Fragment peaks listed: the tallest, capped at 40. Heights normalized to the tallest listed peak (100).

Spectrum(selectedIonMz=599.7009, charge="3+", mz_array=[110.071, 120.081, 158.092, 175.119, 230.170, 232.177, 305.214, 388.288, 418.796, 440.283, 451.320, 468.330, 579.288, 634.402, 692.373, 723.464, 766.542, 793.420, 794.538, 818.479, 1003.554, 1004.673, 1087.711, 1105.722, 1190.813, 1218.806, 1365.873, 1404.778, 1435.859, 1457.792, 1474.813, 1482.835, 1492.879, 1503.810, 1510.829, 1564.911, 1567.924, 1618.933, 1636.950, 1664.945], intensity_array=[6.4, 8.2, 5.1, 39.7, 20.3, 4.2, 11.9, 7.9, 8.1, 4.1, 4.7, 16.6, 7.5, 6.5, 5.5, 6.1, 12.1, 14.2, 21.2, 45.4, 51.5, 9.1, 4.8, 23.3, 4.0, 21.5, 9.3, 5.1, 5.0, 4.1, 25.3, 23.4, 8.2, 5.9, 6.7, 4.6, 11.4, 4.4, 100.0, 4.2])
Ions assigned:
175.119 → y1
579.288 → y4
692.373 → y5
793.420 → y6
1003.554 → y8
1435.859 → y9
794.538 → b2
1004.673 → b4
1105.722 → b5
1218.806 → b6
1365.873 → b7
158.092 → y1-NH3
1087.711 → b5-H2O
766.542 → a2
1190.813 → a6
120.081 → imm. F
305.214 → tag ion
Leading candidate: [TMTpro]-GK[TMTpro]PITIFQER (confidence 99%)
Chemical formula: C70[13C]14H139N17[15N]4O21 | Explained intensity: 43% | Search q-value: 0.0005 | Stretches of unproven order: P3-I4, Q8-E9

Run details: The sample was prepared from Mus musculus. Sample conditions: strain: C57BL/6J; genotype: wild type; mixed in run: ages 6, 15, 24 and 30 months. The digestion used trypsin. MS instrument: Orbitrap Fusion Lumos.